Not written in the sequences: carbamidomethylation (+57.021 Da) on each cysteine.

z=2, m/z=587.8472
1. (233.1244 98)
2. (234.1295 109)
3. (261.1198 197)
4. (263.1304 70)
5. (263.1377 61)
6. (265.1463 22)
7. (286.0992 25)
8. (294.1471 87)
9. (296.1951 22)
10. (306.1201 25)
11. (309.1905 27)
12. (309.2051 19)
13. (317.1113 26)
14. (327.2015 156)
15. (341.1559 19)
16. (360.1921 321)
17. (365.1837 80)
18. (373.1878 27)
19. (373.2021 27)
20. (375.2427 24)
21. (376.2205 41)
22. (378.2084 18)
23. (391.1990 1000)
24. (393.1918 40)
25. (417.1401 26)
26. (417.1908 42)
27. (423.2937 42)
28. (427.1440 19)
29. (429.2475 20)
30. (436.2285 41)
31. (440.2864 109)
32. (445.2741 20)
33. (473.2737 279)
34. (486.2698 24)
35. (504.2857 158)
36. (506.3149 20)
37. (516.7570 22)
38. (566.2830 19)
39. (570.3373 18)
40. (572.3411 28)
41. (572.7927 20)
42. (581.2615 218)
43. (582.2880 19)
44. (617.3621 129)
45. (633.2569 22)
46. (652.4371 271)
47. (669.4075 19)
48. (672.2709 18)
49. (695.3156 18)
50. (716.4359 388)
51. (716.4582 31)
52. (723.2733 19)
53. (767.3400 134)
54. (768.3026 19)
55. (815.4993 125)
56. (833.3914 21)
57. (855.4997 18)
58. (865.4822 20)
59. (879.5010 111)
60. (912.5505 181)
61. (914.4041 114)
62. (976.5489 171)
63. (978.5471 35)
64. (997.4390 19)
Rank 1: VVPYVIIPM[Oxidation]K (very high)
Modified residues: oxidation on M9
Monoisotopic mass: 1173.6832 Da
Precursor mass error: -2.8 ppm
Cleavages seen: 7 of 9
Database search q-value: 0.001
Order not shown by the fragments: M9-K10
What each peak is: y3 = 391.1990; y6 = 716.4359; int. VPY = 360.1921; int. PYVI = 473.2737; y6-CH4SO = 652.4371; y8-CH4SO = 912.5505; y8 = 976.5489; y4 = 504.2857; y3-CH4SO = 327.2015; y5 = 617.3621; y7-CH4SO = 815.4993; y7 = 879.5010; y4-CH4SO = 440.2864; y2 = 294.1471; int. VIIP = 423.2937; int. YVI = 376.2205; y3-H2O = 373.1878; y5 2+ = 309.1905; y4-H2O = 486.2698; b3 = 296.1951

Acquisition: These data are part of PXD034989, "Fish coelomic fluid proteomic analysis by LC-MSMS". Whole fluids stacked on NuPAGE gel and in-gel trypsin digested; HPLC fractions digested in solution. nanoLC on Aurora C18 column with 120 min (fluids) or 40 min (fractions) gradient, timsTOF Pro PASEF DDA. enzyme=trypsin. The instrument was timsTOF Pro.